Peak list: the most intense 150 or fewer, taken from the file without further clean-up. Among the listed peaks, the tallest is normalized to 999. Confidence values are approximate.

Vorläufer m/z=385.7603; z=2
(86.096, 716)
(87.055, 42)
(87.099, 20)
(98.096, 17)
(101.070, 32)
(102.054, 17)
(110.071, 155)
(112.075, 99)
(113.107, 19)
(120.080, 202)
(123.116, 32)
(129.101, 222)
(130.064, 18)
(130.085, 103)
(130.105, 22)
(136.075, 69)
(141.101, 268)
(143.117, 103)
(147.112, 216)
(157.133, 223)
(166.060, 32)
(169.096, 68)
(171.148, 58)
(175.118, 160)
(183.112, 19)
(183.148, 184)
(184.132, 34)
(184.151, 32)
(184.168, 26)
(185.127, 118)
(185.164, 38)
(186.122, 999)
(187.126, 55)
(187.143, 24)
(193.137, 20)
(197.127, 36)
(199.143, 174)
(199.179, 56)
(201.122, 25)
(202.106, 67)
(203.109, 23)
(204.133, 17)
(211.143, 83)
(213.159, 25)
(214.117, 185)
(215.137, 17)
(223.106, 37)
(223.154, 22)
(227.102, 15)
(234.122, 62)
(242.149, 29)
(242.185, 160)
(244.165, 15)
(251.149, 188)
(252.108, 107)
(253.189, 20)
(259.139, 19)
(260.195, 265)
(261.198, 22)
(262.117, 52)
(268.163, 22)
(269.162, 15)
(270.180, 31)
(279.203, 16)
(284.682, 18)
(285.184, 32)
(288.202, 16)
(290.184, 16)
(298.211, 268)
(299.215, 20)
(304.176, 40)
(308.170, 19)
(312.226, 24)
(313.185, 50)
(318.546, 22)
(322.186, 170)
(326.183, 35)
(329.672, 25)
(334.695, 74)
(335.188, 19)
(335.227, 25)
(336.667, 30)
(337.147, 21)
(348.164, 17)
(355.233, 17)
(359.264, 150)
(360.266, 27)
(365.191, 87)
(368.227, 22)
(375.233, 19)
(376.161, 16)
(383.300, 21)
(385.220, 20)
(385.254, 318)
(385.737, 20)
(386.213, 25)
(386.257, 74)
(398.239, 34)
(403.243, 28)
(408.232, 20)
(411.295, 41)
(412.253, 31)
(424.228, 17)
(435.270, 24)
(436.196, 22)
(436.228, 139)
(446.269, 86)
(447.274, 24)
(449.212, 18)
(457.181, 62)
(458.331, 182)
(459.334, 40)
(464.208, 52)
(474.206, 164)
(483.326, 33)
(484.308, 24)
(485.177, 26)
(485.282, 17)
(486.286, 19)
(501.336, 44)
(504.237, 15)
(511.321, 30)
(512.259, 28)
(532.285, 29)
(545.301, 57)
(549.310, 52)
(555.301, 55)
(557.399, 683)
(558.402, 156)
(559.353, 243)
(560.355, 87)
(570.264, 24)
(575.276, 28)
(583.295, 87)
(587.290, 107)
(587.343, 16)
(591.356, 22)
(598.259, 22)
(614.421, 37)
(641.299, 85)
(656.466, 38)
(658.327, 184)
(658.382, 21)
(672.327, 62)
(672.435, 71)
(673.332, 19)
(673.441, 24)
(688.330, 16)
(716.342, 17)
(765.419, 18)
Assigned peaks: y1 (147.112); y2 (260.195); y3 (359.264); y4 (458.331); y5 (557.399); y5^2+ (279.203); y6 (656.466); b2 (214.117); b3 (313.185); b4 (412.253); b5 (511.321); y1-H2O (129.101); y1-NH3 (130.085); y2-H2O (242.185); a1 (87.055); a2 (186.122); a5 (483.326); int VVV (298.211); int VVI (312.226); int VVVI (411.295); imm. L/I (86.096); imm. L/I iso1 (87.099); y1-H2O iso1 (130.105); a2 iso1 (187.126); y2 iso1 (261.198); int VVV iso1 (299.215); y3 iso1 (360.266); y4 iso1 (459.334); y5 iso1 (558.402)
Proposed sequence: (cam)-GVVVVIK - very likely
Chemical formula: C36H67N9O9
Monoisotopic mass: 769.5062 Da
Intensity explained: 42%
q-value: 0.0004
From protein: Large ribosomal subunit protein eL28 (RPL28, P46779)
Species: Homo sapiens
Precursor neutral mass: 769.506 Da
Order taken from the database: none

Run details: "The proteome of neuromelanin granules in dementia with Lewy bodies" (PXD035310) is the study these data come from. The analysed material came from Homo sapiens. The peptides result from digestion with trypsin. Recorded with HCD fragmentation (instrument: Orbitrap Fusion Lumos).